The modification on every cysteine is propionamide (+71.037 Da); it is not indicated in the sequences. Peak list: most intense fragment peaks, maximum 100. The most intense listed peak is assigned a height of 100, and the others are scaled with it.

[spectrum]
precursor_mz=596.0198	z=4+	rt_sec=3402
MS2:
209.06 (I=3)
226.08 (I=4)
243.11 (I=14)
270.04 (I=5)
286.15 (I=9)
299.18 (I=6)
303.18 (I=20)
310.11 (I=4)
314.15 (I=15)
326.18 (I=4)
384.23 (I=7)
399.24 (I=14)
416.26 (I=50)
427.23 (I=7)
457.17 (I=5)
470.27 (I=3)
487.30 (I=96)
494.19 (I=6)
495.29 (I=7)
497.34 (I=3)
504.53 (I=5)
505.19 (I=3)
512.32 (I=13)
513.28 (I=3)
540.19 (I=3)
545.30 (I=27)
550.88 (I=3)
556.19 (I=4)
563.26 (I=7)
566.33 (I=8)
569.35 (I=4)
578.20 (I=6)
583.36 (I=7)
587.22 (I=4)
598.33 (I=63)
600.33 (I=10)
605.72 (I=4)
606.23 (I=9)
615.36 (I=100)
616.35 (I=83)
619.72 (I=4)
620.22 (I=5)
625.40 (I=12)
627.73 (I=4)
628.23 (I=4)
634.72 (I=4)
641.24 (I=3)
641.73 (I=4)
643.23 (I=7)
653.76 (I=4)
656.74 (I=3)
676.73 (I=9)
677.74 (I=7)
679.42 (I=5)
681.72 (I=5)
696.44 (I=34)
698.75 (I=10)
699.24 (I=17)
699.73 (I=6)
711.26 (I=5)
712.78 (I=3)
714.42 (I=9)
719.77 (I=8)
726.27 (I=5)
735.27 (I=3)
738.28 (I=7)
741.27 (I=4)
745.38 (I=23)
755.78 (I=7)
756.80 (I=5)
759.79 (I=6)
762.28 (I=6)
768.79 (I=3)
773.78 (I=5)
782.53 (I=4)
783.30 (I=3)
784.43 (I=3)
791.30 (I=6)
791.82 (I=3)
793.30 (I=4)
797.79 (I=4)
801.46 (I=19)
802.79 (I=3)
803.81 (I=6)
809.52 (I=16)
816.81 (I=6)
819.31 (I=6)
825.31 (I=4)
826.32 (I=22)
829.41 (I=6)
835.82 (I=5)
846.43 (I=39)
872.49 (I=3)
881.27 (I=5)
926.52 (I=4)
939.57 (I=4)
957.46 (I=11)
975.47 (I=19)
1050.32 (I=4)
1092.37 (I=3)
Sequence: NQALNTDNYGHDLASVQALQR, carrying an iron(III) ion in place of three protons (+52.911 Da) at an undetermined site - 90%
Protein's organism: Homo sapiens
Precursor neutral mass: 2380.050 Da
Fragment assignments: 226.08 = b_2-17 | 243.11 = b_2 | 286.15 = a_3 | 303.18 = y_2 | 310.11 = GHD internal | 314.15 = b_3 | 399.24 = y_3-17 | 416.26 = y_3 | 427.23 = b_4 | 470.27 = y_4-17 | 487.30 = y_4 | 598.33 = y_5-17 | 615.36 = y_5 | 641.24 = b_11^2 | 698.75 = b_12^2 | 714.42 = y_6 | 784.43 = y_7-17 | 801.46 = y_7 | 825.31 = b_15-18^2 | 872.49 = y_8

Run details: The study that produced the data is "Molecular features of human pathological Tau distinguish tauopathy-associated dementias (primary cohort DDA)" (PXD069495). Sample origin: Homo sapiens. Experimental condition: material: cerebral cortex; clinical group: Alzheimer disease; extract: sarkosyl-insoluble fraction. The proteins were cleaved with trypsin. Instrument: timsTOF Pro.